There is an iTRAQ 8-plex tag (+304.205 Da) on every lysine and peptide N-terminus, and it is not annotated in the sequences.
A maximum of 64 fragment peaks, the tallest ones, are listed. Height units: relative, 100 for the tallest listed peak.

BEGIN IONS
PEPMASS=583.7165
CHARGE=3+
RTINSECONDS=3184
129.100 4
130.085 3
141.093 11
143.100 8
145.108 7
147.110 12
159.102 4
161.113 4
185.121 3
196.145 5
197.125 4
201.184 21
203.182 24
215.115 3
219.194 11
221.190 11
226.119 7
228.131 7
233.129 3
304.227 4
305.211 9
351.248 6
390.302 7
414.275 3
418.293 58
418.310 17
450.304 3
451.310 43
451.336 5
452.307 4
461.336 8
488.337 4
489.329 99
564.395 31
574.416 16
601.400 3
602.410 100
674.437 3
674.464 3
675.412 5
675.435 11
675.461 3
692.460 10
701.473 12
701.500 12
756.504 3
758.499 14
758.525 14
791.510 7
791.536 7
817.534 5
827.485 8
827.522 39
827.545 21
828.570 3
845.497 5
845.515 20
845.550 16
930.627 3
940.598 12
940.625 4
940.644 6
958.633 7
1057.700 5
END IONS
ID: LAIVGSIVQLK - near certain, 99%
PTMs: only the fixed ones | Theoretical neutral mass: 1748.1385 Da | Precursor mass error: -6.2 ppm | Matched intensity: 62% | Cleavages seen: 10 of 10 | Protein's organism: Thermococcus eurythermalis | Neutral mass: 1748.128 Da | Order not shown by the fragments: none
Peaks accounted for: b3 (602.410), b2 (489.329), b1 (418.293), y1 (451.310), b6-H2O (827.522), y2 (564.395), a3 (574.416), b6 (845.550), b5 (758.499), b4 (701.473), y3-NH3 (675.435), y3 (692.460), whole tag (305.211), a2 (461.336), y4 (791.536), a1 (390.302), VQ internal (228.131), b7 (958.633), a6 (817.534), b8 (1057.700), b7-H2O (940.625), y1 iso1 (452.307), y3-H2O (674.437), a7 (930.627)

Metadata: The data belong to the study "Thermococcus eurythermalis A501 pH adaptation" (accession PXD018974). The sample under study is from Thermococcus eurythermalis. Proteins were cut into peptides with trypsin. Acquisition was done on TripleTOF 5600.